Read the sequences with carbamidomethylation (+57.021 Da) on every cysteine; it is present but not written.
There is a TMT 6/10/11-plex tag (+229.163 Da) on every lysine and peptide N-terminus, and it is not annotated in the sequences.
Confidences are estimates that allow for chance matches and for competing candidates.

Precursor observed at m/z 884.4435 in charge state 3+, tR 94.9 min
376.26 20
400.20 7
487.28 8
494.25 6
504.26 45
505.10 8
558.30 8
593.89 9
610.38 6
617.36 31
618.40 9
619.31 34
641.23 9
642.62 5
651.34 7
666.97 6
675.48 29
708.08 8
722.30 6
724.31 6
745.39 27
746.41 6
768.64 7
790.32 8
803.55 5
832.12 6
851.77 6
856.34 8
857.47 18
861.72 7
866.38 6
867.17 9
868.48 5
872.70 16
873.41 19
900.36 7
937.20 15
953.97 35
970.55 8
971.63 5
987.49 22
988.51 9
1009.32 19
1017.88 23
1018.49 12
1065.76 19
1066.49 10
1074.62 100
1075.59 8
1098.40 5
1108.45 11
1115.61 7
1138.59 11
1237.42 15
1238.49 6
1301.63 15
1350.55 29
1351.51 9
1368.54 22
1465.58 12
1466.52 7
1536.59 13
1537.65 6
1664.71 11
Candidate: NM[+15.9949]ALDM[+15.9949]GNEIDAQNQQIQK
Confidence: very high
Could also be: none found
PTMs: oxidation on M2 and oxidation on M6
Calculated mass: 2650.3096 Da
Error: -0.4 ppm
Explained intensity: 71%
Cleavages seen: 12 of 18
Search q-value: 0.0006
Organism: Mus musculus
Residues the ladder does not order: N1-D5, M6-N8
Assigned peaks: 376.26 -> y1 | 487.28 -> y2-17 | 494.25 -> y6(2+) | 504.26 -> y2 | 505.10 -> y2+i | 558.30 -> y7(2+) | 593.89 -> y8(2+) | 610.38 -> b9-18(2+) | 617.36 -> y3 | 618.40 -> y3+i | 619.31 -> b9(2+) | 651.34 -> y9(2+) | 666.97 -> b10-18(2+) | 708.08 -> y10(2+) | 724.31 -> b11-18(2+) | 745.39 -> y4 | 746.41 -> y4+i | 768.64 -> b12(2+) | 790.32 -> b5 | 873.41 -> y5 | 953.97 -> b15(2+) | 970.55 -> y6-17 | 971.63 -> y6-17+i | 987.49 -> y6 | 988.51 -> y6+i | 1017.88 -> b16(2+) | 1074.62 -> b17(2+) | 1108.45 -> b8 | 1115.61 -> y7 | 1138.59 -> b18(2+) | 1237.42 -> b9 | 1238.49 -> b9+i | 1301.63 -> y9 | 1350.55 -> b10 | 1351.51 -> b10+i | 1465.58 -> b11 | 1466.52 -> b11+i | 1536.59 -> b12 | 1537.65 -> b12+i | 1664.71 -> b13

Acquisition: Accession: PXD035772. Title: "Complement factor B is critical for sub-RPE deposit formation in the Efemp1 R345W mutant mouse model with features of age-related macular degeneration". The sample is from Mus musculus. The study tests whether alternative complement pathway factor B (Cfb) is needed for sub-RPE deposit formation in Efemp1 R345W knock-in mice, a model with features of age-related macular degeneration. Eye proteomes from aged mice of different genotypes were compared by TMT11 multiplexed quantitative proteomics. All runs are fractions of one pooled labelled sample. The digest was prepared with trypsin. Peptides were fragmented with CID and the spectra were recorded on Orbitrap Fusion Lumos. Low-resolution MS/MS; allow 0.5 m/z on fragment masses.